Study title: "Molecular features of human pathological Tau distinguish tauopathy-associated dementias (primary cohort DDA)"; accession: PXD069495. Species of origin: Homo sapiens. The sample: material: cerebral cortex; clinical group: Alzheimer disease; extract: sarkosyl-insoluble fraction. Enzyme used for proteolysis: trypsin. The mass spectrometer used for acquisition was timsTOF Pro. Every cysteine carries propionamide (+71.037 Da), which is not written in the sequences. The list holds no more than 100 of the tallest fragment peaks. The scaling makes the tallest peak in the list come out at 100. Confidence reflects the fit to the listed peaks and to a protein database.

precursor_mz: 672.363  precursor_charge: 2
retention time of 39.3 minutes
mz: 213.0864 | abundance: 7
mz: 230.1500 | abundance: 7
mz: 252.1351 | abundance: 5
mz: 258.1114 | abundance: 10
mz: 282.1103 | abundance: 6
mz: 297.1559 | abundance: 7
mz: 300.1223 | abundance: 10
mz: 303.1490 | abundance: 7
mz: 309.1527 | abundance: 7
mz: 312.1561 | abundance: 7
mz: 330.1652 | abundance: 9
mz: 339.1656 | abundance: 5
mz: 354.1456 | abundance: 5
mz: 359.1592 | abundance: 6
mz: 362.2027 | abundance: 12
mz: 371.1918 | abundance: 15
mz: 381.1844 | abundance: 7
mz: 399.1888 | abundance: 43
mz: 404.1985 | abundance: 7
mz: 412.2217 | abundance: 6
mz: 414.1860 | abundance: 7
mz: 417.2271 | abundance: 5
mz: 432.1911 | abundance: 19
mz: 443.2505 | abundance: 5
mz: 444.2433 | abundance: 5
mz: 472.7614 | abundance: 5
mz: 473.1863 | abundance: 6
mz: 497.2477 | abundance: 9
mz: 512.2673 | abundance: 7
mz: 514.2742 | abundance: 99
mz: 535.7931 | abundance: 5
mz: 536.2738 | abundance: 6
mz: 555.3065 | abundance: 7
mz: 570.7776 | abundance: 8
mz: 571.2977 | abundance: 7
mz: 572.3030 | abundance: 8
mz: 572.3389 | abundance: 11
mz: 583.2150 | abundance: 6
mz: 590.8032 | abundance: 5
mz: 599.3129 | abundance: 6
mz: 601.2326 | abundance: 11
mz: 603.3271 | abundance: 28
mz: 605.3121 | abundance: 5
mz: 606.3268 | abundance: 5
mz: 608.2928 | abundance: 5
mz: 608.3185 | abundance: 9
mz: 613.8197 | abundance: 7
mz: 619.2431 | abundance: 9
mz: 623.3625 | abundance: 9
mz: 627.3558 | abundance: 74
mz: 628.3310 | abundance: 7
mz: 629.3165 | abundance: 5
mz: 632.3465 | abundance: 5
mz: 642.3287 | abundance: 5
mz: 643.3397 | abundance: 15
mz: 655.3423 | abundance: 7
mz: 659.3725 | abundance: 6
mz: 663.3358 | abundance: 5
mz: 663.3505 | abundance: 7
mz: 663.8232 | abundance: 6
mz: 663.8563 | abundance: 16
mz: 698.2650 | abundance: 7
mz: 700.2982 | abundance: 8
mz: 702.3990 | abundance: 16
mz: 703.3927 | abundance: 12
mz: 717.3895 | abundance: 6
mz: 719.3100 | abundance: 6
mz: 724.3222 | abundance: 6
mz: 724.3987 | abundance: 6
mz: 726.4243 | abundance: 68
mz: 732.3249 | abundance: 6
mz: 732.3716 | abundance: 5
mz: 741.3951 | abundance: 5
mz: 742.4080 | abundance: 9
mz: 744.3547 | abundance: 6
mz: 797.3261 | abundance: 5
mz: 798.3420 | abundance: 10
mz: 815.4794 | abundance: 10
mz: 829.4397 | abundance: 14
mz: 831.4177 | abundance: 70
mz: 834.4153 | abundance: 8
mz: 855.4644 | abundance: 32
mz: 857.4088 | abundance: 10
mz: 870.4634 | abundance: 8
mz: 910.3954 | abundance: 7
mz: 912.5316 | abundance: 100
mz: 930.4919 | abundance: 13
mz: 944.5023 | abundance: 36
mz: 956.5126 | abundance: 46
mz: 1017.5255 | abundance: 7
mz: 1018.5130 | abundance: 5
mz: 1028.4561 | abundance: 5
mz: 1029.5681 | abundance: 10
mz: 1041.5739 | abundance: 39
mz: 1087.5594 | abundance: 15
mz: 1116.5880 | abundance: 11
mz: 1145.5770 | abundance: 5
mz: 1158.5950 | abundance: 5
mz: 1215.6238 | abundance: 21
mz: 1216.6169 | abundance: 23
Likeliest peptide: KCEPIVMTVPR
Confidence: confident, 99%
Modified residues: only the fixed ones; Monoisotopic mass: 1342.7101 Da; Protein: Coronin-1B (CORO1B, Q9BR76); Protein's organism: Homo sapiens; Measured neutral mass: 1342.711 Da; Stretches of unproven order: M7-R11
Peak annotations:
* 303.15 = b2
* 404.20 = a3
* 414.19 = b3-H2O
* 432.19 = b3
* 599.31 = y10-H2O++
* 603.33 = y5
* 608.32 = y10++
* 642.33 = b5
* 663.35 = prec-H2O++
* 663.86 = prec-NH3++
* 702.40 = y6
* 741.40 = b6
* 815.48 = y7
* 912.53 = y8
* 1041.57 = y9
* 1215.62 = y10
* 1216.62 = y10 13C
Probably mixed in: AGEMTEVLPNQR (2+, m/z 672.83): y4 514.27, b6 619.24, y5 627.36, y6 726.42, y7 855.46, y8 956.51, y9 1087.56